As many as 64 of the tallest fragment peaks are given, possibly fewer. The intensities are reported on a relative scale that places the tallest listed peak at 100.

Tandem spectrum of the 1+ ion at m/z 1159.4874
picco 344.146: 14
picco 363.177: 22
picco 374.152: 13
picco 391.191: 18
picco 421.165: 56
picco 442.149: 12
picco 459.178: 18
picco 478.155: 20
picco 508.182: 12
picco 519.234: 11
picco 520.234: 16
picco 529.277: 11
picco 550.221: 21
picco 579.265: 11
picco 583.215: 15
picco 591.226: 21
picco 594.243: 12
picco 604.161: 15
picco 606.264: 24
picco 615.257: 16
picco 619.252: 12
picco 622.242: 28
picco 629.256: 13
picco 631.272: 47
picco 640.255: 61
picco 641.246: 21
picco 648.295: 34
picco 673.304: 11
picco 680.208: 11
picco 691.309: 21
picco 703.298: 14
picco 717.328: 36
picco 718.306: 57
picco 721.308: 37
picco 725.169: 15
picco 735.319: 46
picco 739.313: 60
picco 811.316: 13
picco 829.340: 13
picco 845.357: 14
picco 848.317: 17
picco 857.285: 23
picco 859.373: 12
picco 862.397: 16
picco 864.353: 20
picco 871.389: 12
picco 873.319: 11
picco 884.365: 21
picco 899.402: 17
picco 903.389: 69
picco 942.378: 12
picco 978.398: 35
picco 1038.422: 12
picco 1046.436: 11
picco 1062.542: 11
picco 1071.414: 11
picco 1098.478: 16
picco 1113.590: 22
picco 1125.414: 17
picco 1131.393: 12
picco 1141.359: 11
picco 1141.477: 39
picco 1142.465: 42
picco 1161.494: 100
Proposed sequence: QEYVQSQDY
Est. probability: 99%
PTMs: none
Precursor mass error: -2.4 ppm
Share of listed intensity explained: 39%
Cleavages seen: 5 of 8
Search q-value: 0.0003
Protein match: Protein mono-ADP-ribosyltransferase PARP9 (PARP9, Q8IXQ6)
Organism: Homo sapiens
Neutral mass: 1158.480 Da
Order taken from the database: Q1-Y3, Q7-D8
Fragment ions:
mz,ion
640.255,y5
739.313,y6
421.165,b3
520.234,b4
648.295,b5
735.319,b6
978.398,b8
622.242,y5-H2O
721.308,y6-H2O
884.365,y7-H2O
631.272,b5-NH3
845.357,b7-H2O
1141.477,precursor-H2O
344.146,int(QSQ)
391.191,int(YVQ)
459.178,int(QSQD)
1142.465,precursor-H2O+i

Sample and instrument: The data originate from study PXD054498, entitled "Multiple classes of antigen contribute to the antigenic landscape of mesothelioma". Sample organism: Homo sapiens. Conditions of this sample: material: pleural effusion cells; clinical group: epithelioid malignant pleural mesothelioma; extract: HLA class I peptides (W6/32 immunoprecipitation). Which protease was used? None; the peptides were measured undigested. Instrument = Bruker Daltonics timsTOF series.